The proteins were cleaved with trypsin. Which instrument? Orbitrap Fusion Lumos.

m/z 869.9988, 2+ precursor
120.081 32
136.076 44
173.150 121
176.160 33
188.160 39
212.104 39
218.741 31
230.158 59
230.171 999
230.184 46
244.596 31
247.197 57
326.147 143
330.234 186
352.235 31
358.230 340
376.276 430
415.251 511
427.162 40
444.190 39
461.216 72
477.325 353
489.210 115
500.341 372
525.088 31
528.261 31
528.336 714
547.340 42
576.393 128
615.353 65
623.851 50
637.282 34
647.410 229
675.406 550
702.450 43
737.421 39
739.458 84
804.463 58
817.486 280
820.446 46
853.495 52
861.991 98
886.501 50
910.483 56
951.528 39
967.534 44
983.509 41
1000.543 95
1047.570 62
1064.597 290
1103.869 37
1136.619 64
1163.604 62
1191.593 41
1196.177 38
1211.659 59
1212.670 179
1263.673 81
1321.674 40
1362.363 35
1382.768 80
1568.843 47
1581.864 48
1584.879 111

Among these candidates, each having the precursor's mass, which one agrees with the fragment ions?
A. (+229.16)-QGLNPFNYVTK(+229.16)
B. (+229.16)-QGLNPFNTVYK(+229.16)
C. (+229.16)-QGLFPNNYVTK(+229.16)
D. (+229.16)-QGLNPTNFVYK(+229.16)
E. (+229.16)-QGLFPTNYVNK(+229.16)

It is C, (+229.16)-QGLFPNNYVTK(+229.16). Matched b and y ions stand at 12 for A, 9 for B, 15 for C, 5 for D and 8 for E.

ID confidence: firm, 99%
Annotated peaks: 376.276: y1, 477.325: y2, 576.393: y3, 739.458: y4, 853.495: y5, 967.534: y6, 1064.597: y7, 1211.659: y8, 358.230: b1, 415.251: b2, 528.336: b3, 675.406: b4, 886.501: b6, 1000.543: b7, 1163.604: b8, 1047.570: y7-NH3, 983.509: b7-NH3, 330.234: a1, 500.341: a3, 647.410: a4, 212.104: internal-PN, 326.147: internal-PNN, 489.210: internal-PNNY, 120.081: imm F, 136.076: imm Y, 230.171: whole tag